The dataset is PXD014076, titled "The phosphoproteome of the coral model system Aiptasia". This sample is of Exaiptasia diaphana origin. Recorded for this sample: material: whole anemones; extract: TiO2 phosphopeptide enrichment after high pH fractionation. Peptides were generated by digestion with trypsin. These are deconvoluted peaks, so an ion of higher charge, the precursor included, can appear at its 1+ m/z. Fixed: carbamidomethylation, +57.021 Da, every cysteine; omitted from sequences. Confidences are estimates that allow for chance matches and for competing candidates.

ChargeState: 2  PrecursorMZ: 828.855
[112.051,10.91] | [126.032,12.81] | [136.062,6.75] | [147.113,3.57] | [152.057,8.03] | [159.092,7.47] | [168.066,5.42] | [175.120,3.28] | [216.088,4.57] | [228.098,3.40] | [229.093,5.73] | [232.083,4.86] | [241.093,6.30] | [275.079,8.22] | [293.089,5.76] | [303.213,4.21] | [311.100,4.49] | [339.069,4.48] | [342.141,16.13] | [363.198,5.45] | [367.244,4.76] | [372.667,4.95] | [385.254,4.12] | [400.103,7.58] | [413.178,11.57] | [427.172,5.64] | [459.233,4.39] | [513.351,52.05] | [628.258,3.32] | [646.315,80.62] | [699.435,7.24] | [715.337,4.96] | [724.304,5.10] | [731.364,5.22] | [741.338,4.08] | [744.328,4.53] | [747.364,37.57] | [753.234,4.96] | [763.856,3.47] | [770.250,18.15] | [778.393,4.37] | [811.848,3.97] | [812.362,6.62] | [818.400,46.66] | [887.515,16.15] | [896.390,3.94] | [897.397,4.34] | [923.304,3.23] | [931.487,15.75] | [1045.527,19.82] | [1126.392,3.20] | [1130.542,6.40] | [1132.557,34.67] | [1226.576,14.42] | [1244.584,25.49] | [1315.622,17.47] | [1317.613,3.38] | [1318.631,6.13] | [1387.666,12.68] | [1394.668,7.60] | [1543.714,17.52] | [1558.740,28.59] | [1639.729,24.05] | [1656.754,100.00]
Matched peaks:
175.120: y1 +R
363.198: y3 +ST
646.315: y6 +PGE
747.364: y7 +T
818.400: y8 +A
931.487: y9 +L
1045.527: y10 +N
1132.557: y11 +S
1318.631: y12 +W
339.069: b3 +NGS(+79.97)
1387.666: y13-H3PO4
241.093: b3-H3PO4
427.172: b4-H3PO4
741.338: b7-H3PO4
812.362: b8-H3PO4
159.092: Imm-W
Interpretation: NGS(+79.97)WSNLATPGESTR (prob. 0.99)
Protein: Membrane-associated guanylate kinase, WW and PDZ domain-containing protein 2-like (A0A913XPW5)
Position in protein: 660-674
Organism: Exaiptasia diaphana
Neutral mass: 1655.695 Da
Stretches of unproven order: N1-S3, P10-E12, S13-T14